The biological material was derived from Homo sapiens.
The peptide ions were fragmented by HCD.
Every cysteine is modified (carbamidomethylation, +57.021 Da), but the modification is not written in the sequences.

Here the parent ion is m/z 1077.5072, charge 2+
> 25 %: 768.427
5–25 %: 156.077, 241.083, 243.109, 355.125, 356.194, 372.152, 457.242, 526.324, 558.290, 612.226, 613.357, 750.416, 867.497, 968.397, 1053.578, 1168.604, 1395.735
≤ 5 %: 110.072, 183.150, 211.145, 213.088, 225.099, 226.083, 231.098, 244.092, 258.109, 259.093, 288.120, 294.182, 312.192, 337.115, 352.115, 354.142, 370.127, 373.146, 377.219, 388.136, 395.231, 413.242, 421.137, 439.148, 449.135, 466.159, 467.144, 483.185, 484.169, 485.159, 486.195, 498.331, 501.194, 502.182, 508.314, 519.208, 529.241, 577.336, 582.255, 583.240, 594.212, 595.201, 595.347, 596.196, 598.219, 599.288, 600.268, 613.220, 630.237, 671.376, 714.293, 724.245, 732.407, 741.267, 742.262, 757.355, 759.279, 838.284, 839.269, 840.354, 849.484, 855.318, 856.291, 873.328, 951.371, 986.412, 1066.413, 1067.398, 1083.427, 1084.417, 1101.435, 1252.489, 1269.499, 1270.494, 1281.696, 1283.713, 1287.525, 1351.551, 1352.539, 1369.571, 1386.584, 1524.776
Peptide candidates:
1. EEENQENLDWVPLTTLSH (0.99)
Chemical formula: C93H140N24O35; Share of listed intensity explained: 80%; Organism: Homo sapiens; Measured neutral mass: 2153.000 Da; Residues whose order the peaks leave open: none
Ions assigned:
- 110.072: Imm-H
- 156.077: y1
- 183.150: int. PL-CO
- 211.145: int. PL
- 225.099: y2-H2O
- 226.083: int. EN-H2O
- 231.098: a2
- 241.083: b2-H2O
- 243.109: y2
- 244.092: int. EN
- 258.109: int. QE
- 259.093: b2
- 294.182: int. PLT-H2O
- 312.192: int. PLT
- 354.142: int. ENQ-H2O
- 356.194: y3
- 370.127: b3-H2O
- 372.152: int. ENQ
- 388.136: b3
- 413.242: int. PLTT
- 457.242: y4
- 484.169: b4-H2O
- 485.159: b4-NH3
- 486.195: int. NQEN
- 501.194: int. EENQ
- 502.182: b4
- 526.324: int. PLTTL
- 529.241: int. NLDW
- 558.290: y5
- 612.226: b5-H2O
- 613.357: int. PLTTLS
- 630.237: b5
- 671.376: y6
- 741.267: b6-H2O
- 742.262: b6-NH3
- 750.416: y7-H2O
- 759.279: b6
- 768.427: y7
- 849.484: y8-H2O
- 855.318: b7-H2O
- 856.291: b7-NH3
- 867.497: y8
- 873.328: b7
- 968.397: b8-H2O
- 986.412: b8
- 1053.578: y9
- 1083.427: b9-H2O
- 1084.417: b9-NH3
- 1101.435: b9
- 1168.604: y10
- 1269.499: b10-H2O
- 1270.494: b10-NH3
- 1281.696: y11
- 1287.525: b10
- 1369.571: b11-NH3
- 1386.584: b11
- 1395.735: y12
- 1524.776: y13